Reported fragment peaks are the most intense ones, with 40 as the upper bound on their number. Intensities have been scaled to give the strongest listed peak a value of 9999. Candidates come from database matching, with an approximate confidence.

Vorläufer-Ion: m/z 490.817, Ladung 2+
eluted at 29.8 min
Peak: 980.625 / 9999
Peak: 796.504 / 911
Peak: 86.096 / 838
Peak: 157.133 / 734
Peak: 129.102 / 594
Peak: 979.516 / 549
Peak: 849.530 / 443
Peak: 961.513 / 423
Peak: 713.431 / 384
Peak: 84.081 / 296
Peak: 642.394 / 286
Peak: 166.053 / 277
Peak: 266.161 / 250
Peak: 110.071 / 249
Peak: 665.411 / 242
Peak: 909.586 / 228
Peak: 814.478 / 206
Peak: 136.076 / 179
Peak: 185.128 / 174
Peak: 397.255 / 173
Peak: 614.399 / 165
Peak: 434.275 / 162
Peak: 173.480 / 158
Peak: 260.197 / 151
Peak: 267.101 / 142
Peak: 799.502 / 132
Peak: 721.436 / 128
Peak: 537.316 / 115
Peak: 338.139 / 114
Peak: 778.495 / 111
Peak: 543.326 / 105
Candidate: ALGTKIHKL [0.99]
Modified residues: none
Elemental formula: C45H81N13O11
Theoretical neutral mass: 979.6179 Da
Precursor neutral mass: 979.619 Da
Stretches of unproven order: G3-I6
Marked peaks: imm(K-NH3) at 84.081, imm(L/I) at 86.096, imm(H) at 110.071, a_2+ at 157.133, b_2+ at 185.128, y_2+ at 260.197, y_3+ at 397.255, b_7+ at 721.436, y_7-H2O+ at 778.495, y_7+ at 796.504, b_8+ at 849.530, y_8+ at 909.586, precursor+ at 980.625

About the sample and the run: The material is from Homo sapiens. Recorded for this sample: run type: fraction series; strain: SK-N-MC expressing HLA-A*02:01; material: cells; health: Ewing sarcoma; treatment: untreated; extract: HLA class I peptides (bb7.2 immunoprecipitation); fraction: 5. Was there a digestion step? No, the peptides were measured without protease treatment. Recorded on Orbitrap Fusion.